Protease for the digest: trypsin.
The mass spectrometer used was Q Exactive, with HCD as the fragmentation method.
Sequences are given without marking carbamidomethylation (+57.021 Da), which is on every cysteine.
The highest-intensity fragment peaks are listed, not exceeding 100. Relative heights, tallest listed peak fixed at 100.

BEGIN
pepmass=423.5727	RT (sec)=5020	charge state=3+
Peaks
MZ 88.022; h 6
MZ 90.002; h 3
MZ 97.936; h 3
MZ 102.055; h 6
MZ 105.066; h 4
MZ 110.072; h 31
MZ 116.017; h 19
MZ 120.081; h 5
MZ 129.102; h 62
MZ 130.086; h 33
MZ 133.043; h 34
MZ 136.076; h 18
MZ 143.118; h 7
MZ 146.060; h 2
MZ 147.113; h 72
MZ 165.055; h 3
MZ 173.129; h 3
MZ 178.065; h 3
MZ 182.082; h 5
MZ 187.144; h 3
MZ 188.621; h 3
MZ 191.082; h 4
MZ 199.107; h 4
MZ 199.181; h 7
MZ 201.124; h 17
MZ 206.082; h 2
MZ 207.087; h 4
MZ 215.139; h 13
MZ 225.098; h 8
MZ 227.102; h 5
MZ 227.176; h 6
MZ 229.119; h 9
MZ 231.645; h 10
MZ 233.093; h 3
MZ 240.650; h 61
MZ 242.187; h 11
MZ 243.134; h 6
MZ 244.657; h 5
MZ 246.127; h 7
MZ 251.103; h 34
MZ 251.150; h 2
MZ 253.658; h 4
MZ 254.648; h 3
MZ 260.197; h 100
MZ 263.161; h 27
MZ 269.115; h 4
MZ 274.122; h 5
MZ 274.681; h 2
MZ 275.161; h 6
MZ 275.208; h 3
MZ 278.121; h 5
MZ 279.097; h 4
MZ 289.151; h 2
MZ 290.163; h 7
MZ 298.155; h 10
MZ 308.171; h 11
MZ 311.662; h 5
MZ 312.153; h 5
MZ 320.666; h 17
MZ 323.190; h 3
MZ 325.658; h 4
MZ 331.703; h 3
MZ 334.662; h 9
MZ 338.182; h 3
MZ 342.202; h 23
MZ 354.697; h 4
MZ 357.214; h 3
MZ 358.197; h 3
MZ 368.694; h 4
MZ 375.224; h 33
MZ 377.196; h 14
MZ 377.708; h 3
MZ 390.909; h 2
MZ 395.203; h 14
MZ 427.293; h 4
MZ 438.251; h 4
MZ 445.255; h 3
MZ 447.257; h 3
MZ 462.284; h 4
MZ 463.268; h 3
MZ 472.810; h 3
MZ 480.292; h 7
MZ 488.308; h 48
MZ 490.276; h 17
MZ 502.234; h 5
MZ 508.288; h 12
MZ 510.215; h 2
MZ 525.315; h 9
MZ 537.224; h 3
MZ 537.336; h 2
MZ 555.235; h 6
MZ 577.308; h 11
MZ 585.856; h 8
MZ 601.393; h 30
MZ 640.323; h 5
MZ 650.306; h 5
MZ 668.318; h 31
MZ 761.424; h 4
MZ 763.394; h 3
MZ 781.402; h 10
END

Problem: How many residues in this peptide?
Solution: Number of residues: 11.

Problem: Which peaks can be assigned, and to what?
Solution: 110.072 = imm H; 129.102 = y1-18; 130.086 = y1-17; 133.043 = imm C(cam); 143.118 = a2; 147.113 = y1; 173.129 = int SL-28; 199.181 = int LL-28; 201.124 = int SL; 207.087 = int HS-18; 225.098 = int HS; 227.176 = int LL; 229.119 = int LD; 242.187 = y2-18; 244.657 = y4(2+); 246.127 = int LC-28; 251.150 = int LH; 254.648 = b5(2+); 260.197 = y2; 274.122 = int LC; 290.163 = b3-18; 308.171 = b3; 325.658 = b6-18(2+); 334.662 = b6(2+); 338.182 = int LHS; 342.202 = int LLD; 357.214 = y3-18; 358.197 = y3-17; 375.224 = y3; 377.196 = b4-18; 395.203 = b4; 480.292 = a5; 488.308 = y4; 490.276 = b5-18; 502.234 = int CLLD; 508.288 = b5; 601.393 = y5; 640.323 = a6; 650.306 = b6-18; 668.318 = b6; 761.424 = y6; 763.394 = b7-18; 781.402 = b7

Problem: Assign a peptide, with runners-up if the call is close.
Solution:
* GLHSLCLLDIK: 99%

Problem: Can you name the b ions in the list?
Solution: b3, b4, b5, b6 and b7.